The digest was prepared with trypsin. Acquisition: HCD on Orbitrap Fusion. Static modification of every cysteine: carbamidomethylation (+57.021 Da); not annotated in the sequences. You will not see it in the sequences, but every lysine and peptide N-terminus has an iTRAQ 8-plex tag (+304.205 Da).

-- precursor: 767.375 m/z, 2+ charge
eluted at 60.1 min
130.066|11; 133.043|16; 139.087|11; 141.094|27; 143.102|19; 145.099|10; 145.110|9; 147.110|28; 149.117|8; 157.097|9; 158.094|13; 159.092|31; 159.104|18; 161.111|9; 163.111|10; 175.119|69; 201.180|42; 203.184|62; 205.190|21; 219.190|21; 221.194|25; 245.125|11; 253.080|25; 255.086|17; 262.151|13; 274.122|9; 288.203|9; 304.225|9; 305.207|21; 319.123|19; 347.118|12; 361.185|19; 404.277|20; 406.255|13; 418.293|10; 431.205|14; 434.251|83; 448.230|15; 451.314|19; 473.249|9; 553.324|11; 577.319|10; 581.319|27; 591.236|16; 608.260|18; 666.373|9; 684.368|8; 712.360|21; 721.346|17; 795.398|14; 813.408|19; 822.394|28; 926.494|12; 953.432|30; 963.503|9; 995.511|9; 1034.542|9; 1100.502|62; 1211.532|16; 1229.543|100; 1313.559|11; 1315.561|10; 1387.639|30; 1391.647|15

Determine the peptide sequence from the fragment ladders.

The precursor, m/z 767.375 with charge state 2+, has neutral mass 1532.735 Da.

Reading from the C-terminal end, the y series starts at water plus a proton (19.018):
y1 175.119: +156.101 = R
y2 262.151: +87.032 = S
y3 448.230: +186.079 = W
y4 608.260: +160.030 = C(+57.02)
y5 721.346: +113.086 = L/I
y6 822.394: +101.048 = T
y7 953.432: +131.038 = M
y8 1100.502: +147.070 = F
Final y -> MH+: 433.24 = E with the terminal +304.21

b-ion ladder, read starting at the N-terminus, from a single proton (1.007):
b1 434.251: +433.244 = E with the terminal +304.21
b2 581.319: +147.068 = F
b3 712.360: +131.041 = M
b4 813.408: +101.048 = T
b5 926.494: +113.086 = L/I

The peptide matched here is EFMTLCWSR; its mass is calculated as 1532.742 Da. The steps do not tell L from I, so the letters chosen there are not shown by the ladders.

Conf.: 99%
Fragment assignments:
133.043 → immonium C(cam)
158.094 → y(1)-NH3
159.092 → immonium W
175.119 → y(1)
245.125 → y(2)-NH3
262.151 → y(2)
274.122 → LC internal
319.123 → CW-CO internal
347.118 → CW internal
406.255 → a(1)
431.205 → y(3)-NH3
434.251 → b(1)
448.230 → y(3)
553.324 → a(2)
581.319 → b(2)
591.236 → y(4)-NH3
608.260 → y(4)
684.368 → a(3)
712.360 → b(3)
721.346 → y(5)
795.398 → b(4)-H2O
813.408 → b(4)
822.394 → y(6)
926.494 → b(5)
953.432 → y(7)
1100.502 → y(8)